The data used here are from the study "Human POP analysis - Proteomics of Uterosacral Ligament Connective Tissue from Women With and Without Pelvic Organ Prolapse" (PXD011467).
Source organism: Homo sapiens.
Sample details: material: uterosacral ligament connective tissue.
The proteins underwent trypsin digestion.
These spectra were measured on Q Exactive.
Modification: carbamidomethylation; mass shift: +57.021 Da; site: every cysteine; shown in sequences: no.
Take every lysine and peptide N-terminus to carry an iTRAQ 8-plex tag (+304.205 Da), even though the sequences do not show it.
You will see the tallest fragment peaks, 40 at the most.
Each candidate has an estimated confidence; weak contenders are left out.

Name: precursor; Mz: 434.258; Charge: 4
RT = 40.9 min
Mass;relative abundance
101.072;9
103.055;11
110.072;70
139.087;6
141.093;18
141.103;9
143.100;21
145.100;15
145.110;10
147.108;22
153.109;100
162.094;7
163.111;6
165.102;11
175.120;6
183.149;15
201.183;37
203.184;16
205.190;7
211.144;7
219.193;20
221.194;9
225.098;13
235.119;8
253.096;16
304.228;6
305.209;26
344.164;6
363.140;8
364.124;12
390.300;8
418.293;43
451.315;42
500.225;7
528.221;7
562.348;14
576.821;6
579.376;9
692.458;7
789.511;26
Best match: IFQDHPLQK (secure)
Modified residues: only the fixed ones
Formula: C66[13C]14H128N20[15N]2O20
Bonds covered: 5 of 8
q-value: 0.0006
From protein: Band 3 anion transport protein (SLC4A1, P02730)
Location: 543-551
Order not fixed by the main ion series: F2-H5
Peak labels: 110.072 Imm-H | 418.293 b1 | 451.315 y1 | 305.209 intact tag | 789.511 y4 | 562.348 y2-NH3 | 579.376 y2 | 101.072 Imm-Q | 390.300 a1 | 692.458 y3 | 528.221 int. FQDH | 576.821 y7-NH3++